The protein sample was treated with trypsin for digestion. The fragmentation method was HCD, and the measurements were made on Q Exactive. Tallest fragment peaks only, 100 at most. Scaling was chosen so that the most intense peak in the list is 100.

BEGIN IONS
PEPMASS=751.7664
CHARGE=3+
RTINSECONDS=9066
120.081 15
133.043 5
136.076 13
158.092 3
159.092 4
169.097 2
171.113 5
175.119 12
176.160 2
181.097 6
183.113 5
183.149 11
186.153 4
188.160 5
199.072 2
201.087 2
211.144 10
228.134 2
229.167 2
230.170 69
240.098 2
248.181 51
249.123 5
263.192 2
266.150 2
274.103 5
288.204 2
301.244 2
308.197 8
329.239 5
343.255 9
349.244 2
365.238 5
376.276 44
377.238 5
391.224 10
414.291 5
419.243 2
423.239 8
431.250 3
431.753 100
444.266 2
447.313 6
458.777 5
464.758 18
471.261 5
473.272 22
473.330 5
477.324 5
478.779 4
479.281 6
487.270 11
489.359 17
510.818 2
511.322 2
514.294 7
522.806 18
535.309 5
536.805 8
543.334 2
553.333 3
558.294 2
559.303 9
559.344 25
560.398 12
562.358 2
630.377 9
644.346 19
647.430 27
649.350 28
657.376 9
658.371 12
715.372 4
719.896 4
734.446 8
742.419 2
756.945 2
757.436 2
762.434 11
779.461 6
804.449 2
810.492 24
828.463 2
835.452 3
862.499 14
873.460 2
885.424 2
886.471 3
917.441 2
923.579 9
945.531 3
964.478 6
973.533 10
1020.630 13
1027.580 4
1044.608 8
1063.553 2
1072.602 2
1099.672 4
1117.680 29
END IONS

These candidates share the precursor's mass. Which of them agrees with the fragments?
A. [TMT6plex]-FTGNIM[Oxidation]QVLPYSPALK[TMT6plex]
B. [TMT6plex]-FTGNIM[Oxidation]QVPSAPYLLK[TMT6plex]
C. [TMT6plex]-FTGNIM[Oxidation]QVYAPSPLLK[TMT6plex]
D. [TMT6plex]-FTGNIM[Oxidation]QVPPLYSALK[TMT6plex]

Pick D, [TMT6plex]-FTGNIM[Oxidation]QVPPLYSALK[TMT6plex].

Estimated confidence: probable
Peak labels: 376.276 = y1 | 489.359 = y2 | 560.398 = y3 | 647.430 = y4 | 810.492 = y5 | 923.579 = y6 | 1020.630 = y7 | 510.818 = y7++ | 1117.680 = y8 | 559.344 = y8++ | 377.238 = b1 | 535.309 = b3 | 649.350 = b4 | 762.434 = b5 | 1099.672 = y8-H2O | 973.533 = b7-CH4SO | 1072.602 = b8-CH4SO | 349.244 = a1 | 308.197 = internal PPL | 471.261 = internal PPLY | 558.294 = internal PPLYS | 120.081 = F immonium | 136.076 = Y immonium | 230.170 = tag ion | 511.322 = y7++ 13C